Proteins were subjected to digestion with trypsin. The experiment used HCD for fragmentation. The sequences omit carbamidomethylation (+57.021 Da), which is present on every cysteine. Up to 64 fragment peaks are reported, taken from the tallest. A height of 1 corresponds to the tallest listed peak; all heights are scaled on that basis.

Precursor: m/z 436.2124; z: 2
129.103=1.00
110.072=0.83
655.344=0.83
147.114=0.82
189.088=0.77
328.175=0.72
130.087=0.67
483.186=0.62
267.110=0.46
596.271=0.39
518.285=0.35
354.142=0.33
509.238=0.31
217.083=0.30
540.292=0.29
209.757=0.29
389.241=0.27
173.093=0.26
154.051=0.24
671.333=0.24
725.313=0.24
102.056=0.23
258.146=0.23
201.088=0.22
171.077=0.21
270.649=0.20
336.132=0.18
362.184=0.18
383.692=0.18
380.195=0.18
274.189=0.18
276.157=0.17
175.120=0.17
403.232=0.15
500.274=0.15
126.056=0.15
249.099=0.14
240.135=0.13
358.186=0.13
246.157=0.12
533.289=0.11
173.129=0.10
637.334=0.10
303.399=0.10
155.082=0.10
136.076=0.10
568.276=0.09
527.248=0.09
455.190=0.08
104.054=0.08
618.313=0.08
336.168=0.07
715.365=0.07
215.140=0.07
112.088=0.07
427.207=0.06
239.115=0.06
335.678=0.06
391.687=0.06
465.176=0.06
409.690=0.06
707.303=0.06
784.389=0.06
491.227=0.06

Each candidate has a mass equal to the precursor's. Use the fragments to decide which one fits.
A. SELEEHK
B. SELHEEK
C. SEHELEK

C, peptide SEHELEK. In terms of matched b and y ions, the counts are 6 for A, 8 for B and 12 for C.

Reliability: near certain, 99%
What each peak is: 102.056 = imm. E, 110.072 = imm. H, 129.103 = y1-H2O, 130.087 = y1-NH3, 147.114 = y1, 189.088 = a2, 217.083 = b2, 239.115 = int(EH-CO), 249.099 = int(EH-H2O), 258.146 = y2-H2O, 267.110 = int(EH), 276.157 = y2, 328.175 = y5++, 336.132 = b3-H2O, 354.142 = b3, 362.184 = int(HEL-H2O), 380.195 = int(HEL), 383.692 = y6-H2O++, 389.241 = y3, 427.207 = precursor-H2O++, 455.190 = a4, 465.176 = b4-H2O, 483.186 = b4, 500.274 = y4-H2O, 509.238 = int(EHEL), 518.285 = y4, 568.276 = a5, 596.271 = b5, 637.334 = y5-H2O, 655.344 = y5, 707.303 = b6-H2O, 725.313 = b6, 784.389 = y6